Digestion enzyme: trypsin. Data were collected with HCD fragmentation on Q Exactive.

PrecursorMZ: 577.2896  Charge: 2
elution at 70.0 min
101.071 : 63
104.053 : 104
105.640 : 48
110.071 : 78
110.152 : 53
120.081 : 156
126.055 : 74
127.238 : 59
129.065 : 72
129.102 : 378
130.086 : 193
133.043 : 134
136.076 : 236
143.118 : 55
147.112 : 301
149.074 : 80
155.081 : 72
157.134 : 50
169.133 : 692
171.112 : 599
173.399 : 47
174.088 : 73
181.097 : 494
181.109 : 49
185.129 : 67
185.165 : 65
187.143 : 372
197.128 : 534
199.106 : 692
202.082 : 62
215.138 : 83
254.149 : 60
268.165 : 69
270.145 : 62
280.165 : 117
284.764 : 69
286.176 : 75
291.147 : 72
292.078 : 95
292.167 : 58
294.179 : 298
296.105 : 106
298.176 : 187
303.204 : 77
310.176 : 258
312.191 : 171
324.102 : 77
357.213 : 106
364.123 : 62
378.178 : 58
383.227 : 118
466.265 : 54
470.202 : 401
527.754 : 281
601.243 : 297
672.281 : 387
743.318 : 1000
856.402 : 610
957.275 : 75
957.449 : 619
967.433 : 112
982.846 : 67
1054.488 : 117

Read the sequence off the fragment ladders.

The precursor at m/z 577.2896, charge 2+, has a neutral mass of 1152.565 Da.

The y series goes from the C-terminus, and its starting value is water plus a proton (19.018):
y1 147.112: +128.094 = K
y2 310.176: +163.064 = Y
y3 470.202: +160.026 = C(+57.02)
y4 601.243: +131.041 = M
y5 672.281: +71.038 = A
y6 743.318: +71.037 = A
y7 856.402: +113.084 = L/I
y8 957.449: +101.047 = T
Remaining mass between the last y ion and MH+: 196.12 = a mass that would fit P + V

Series: b; read from: N-terminus; start: a proton (1.007):
b2 197.128: +196.121 = a mass that would fit P + V
b3 298.176: +101.048 = T

From these steps alone: [196.121]TLAAMC(+57.02)YK. L is written for L/I.

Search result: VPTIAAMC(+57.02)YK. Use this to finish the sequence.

Gap 196.121 -> VP (196.121)
Whole peptide: calculated 1152.567 Da, measured 1152.565.

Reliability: 0.99
Assigned peaks:
mz,ion
743.32,y6
169.13,a2
199.11,int(PT)
957.45,y8
856.40,y7
171.11,int(PT-CO)
197.13,b2
181.10,int(PT-H2O)
470.20,y3
672.28,y5
129.10,y1-H2O
187.14,int(TI-CO)
147.11,y1
294.18,int(PTI-H2O)
601.24,y4
527.75,y9++
310.18,y2
136.08,Y immonium
130.09,y1-NH3
298.18,b3
312.19,int(PTI)
133.04,C(cam) immonium
383.23,int(PTIA)
280.17,b3-H2O
357.21,int(TIAA)
296.11,int(C(+57.02)Y-CO)
104.05,M immonium
292.08,int(MC(+57.02))
215.14,int(TI)
324.10,int(C(+57.02)Y)
286.18,int(TIA)
268.17,int(TIA-H2O)
185.13,int(IA)
292.17,y2-H2O
157.13,int(IA-CO)